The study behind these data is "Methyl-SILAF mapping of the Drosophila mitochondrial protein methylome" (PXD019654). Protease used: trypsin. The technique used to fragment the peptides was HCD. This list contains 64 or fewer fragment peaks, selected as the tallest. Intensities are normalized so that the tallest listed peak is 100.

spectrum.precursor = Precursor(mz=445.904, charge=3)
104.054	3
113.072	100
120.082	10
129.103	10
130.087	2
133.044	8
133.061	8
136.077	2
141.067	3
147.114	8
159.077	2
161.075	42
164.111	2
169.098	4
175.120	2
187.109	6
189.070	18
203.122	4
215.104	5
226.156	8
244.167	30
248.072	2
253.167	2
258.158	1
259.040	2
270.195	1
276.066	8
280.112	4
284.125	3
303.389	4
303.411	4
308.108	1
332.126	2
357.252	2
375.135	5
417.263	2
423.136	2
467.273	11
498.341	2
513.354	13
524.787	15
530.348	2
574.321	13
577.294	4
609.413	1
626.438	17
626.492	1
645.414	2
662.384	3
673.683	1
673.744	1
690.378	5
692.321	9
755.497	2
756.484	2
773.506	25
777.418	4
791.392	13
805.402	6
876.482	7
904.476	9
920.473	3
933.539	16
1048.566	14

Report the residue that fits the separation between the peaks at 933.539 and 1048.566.
Gap of 115.027 observed, consistent with residue mass 115.027 for aspartate (D).

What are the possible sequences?
GMVDC[Carbamidomethyl]FIRIPK (near certain, 99%)

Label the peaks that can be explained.
161.075 is a2+, 244.167 is y2+, 773.506 is y6+, 189.070 is b2+, 626.438 is y5+, 933.539 is y7+, 524.787 is y8++, 1048.566 is y8+, 574.321 is y9++, 513.354 is y4+, 467.273 is y7++, 120.082 is immonium F, 129.103 is y1-H2O+, 133.044 is immonium C(cam), 276.066 is internal DC[Carbamidomethyl], 226.156 is y2-H2O+, 147.114 is y1+, 187.109 is internal VD-CO, 215.104 is internal VD, 375.135 is internal VDC[Carbamidomethyl], 577.294 is internal C[Carbamidomethyl]FIR, 280.112 is internal C[Carbamidomethyl]F-CO, 104.054 is immonium M, 423.136 is internal DC[Carbamidomethyl]F, 357.252 is y3+, 756.484 is y6-NH3+, 130.087 is y1-NH3+, 248.072 is internal DC[Carbamidomethyl]-CO, 417.263 is internal FIR, 530.348 is internal FIRI, 308.108 is internal C[Carbamidomethyl]F, 270.195 is internal IR, 609.413 is y5-NH3+

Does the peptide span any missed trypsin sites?
Number missed: 1, directly after R8.

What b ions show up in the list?
b2.

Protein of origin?
ADP,ATP carrier protein (sesB, Q26365), residues 68 to 78.